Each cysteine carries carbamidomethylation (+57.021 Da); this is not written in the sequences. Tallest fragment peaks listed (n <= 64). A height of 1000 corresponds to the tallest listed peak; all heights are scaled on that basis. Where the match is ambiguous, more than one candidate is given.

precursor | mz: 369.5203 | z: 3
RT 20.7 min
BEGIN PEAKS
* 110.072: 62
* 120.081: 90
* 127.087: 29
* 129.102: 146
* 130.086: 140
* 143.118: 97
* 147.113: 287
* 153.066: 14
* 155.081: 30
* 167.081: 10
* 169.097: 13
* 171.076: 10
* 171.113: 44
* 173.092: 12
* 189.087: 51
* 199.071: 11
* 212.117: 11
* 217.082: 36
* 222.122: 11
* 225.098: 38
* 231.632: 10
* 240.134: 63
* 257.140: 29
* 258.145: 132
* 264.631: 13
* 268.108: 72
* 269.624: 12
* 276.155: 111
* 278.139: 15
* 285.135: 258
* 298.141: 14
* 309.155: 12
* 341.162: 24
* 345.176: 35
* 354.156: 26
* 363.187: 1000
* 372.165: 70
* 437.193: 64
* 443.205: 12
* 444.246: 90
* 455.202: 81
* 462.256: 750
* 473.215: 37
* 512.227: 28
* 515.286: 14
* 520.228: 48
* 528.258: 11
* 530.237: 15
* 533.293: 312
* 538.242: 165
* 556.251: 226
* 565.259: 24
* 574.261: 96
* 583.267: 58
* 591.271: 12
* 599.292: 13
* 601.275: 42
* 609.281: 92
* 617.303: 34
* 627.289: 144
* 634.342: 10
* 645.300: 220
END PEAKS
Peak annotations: 147.113 y1; 276.155 y2; 363.187 y3; 462.256 y4; 231.632 y4²⁺; 533.293 y5; 634.342 y6; 285.135 b2; 372.165 b3; 473.215 b4; 574.261 b5; 645.300 b6; 129.102 y1-H2O; 130.086 y1-NH3; 258.145 y2-H2O; 345.176 y3-H2O; 173.092 y3-H2O²⁺; 444.246 y4-H2O; 515.286 y5-H2O; 354.156 b3-H2O; 455.202 b4-H2O; 556.251 b5-H2O; 627.289 b6-H2O; 257.140 a2; 617.303 a6; 143.118 AV-CO internal; 171.076 ST-H2O internal; 171.113 AV internal; 189.087 ST internal; 199.071 SE-H2O internal; 217.082 SE internal; 225.098 HS internal; 110.072 imm H; 120.081 imm F
Sequence: FHSTTAVSEK (0.99)
Modified residues: none | Monoisotopic mass: 1105.5404 Da | Matched intensity: 84% | Cleavages seen: 8 of 9 | Protein match: Thyrotropin-releasing hormone-degrading ectoenzyme (TRHDE, Q9UKU6) | Neutral mass: 1105.539 Da | Order not fixed by the main ion series: F1-H2

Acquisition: Sample from Homo sapiens. Cleaved with trypsin. The fragmentation method was HCD.